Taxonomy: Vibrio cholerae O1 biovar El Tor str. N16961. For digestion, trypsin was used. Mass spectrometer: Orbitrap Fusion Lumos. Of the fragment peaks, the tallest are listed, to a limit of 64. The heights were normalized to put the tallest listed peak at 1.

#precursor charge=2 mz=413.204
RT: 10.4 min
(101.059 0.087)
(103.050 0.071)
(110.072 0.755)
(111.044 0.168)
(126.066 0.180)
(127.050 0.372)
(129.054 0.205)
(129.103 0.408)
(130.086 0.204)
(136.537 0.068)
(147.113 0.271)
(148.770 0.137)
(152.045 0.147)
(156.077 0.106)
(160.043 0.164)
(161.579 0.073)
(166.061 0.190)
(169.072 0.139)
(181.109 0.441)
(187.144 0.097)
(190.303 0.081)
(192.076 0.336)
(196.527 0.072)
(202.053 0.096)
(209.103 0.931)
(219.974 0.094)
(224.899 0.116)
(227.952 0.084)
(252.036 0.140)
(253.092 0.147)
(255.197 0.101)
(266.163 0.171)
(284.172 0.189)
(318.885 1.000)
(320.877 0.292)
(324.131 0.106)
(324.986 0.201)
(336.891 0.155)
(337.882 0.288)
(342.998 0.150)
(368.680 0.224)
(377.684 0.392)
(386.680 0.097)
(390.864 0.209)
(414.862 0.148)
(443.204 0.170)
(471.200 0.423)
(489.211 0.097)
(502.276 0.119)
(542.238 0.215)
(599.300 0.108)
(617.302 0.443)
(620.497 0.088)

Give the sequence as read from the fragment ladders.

Precursor m/z 413.204 at 2+ works out to 824.393 Da neutral mass.

The y series is read from the C-terminus and starts from water plus a proton (19.018):
y1 147.113: +128.095 = K
y2 284.172: +137.059 = H
y4 502.276: +218.104 = a gap that may be A + F (this step gives no order)
y5 617.302: +115.026 = D
Step from the final y ion to the whole peptide (MH+): 208.10 = a gap that may be A + H (this step gives no order)

The b ladder begins at 1.007 (a proton) and is read from the N-terminus:
b2 209.103: +208.096 = a gap that may be A + H (this step gives no order)
b3 324.131: +115.028 = D
b4 471.200: +147.069 = F
b5 542.238: +71.038 = A
Subtracting water and the last b ion from MH+: 265.15 = a gap that may be H + K (this step gives no order)

Putting the steps together: [208.096]DFAHK. This is not a full sequence.

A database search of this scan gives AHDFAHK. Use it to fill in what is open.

208.096 = AH (calculated 208.096)
Peptide mass: 824.393 Da (calculated).

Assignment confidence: very strong
Ion assignments: immonium H 110.072, y1-H2O+ 129.103, y1-NH3+ 130.086, y1+ 147.113, a2+ 181.109, b2+ 209.103, int. HD 253.092, y2-H2O+ 266.163, y2+ 284.172, b3+ 324.131, y6-H2O++ 368.680, y6++ 377.684, a4+ 443.204, b4+ 471.200, y4+ 502.276, b5+ 542.238, y5-H2O+ 599.300, y5+ 617.302